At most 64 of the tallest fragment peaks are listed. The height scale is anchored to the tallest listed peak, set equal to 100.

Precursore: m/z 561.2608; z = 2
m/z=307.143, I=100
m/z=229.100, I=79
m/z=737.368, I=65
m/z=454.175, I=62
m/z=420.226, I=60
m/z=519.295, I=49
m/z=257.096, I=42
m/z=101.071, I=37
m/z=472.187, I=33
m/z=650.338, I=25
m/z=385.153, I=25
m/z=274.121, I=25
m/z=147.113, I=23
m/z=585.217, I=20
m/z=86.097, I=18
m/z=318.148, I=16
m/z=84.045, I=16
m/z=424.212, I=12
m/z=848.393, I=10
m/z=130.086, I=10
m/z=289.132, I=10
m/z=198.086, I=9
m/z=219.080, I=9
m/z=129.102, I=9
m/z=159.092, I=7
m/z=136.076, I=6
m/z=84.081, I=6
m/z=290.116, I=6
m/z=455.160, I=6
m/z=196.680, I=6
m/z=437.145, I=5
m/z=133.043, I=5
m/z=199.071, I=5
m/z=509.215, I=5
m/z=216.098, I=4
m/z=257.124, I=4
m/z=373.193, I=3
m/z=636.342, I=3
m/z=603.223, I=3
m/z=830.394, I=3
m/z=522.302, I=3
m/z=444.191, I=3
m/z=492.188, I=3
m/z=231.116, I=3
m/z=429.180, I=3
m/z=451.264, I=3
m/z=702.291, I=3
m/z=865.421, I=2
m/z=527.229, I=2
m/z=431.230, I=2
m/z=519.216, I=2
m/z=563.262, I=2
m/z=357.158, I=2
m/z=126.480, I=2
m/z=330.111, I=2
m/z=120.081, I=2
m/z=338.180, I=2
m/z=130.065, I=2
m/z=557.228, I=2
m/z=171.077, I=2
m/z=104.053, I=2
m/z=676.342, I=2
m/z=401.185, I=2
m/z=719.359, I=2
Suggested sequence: C[+39.9949]LQSMVIC[+57.0215]K (75%)
Neutral mass: 1120.507 Da
Assignments:
| m/z | ion |
|---|---|
| 147.113 | y1+ +K |
| 307.143 | y2+ +C[+57.0215] |
| 420.226 | y3+ +I |
| 519.295 | y4+ +V |
| 650.338 | y5+ +M |
| 737.368 | y6+ +S |
| 865.421 | y7+ +Q |
| 257.096 | b2+ +C[+39.9949]L |
| 385.153 | b3+ +Q |
| 472.187 | b4+ +S |
| 603.223 | b5+ +M |
| 702.291 | b6+ +V |
| 129.102 | y1-H2O+ |
| 130.086 | y1-NH3+ |
| 289.132 | y2-H2O+ |
| 290.116 | y2-NH3+ |
| 719.359 | y6-H2O+ |
| 848.393 | y7-NH3+ |
| 424.212 | y7-H2O++ |
| 454.175 | b4-H2O+ |
| 455.160 | b4-NH3+ |
| 585.217 | b5-H2O+ |
| 229.100 | a2+ |
| 357.158 | a3+ |
| 444.191 | a4+ |
| 198.086 | int. QS-H2O |
| 216.098 | int. QS |
| 219.080 | int. SM |
| 231.116 | int. MV |
| 274.121 | int. IC[+57.0215] |
| 318.148 | int. SMV |
| 373.193 | int. VIC[+57.0215] |
| 431.230 | int. SMVI |
| 84.045 | immonium Q-NH3 |
| 84.081 | immonium K-NH3 |
| 86.097 | immonium L/I |
| 101.071 | immonium Q |
| 104.053 | immonium M |
| 133.043 | immonium C(cam) |

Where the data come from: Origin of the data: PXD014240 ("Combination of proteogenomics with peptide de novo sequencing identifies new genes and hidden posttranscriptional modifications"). Sampled organism(s): Sordaria macrospora. Experimental condition: strain: R19027 (wild type); genotype: wild type; genome: PRJNA391581; material: mycelium; time: 7 days; medium: BMM liquid medium; method: trypsin digestion, pH 8. Protease: trypsin.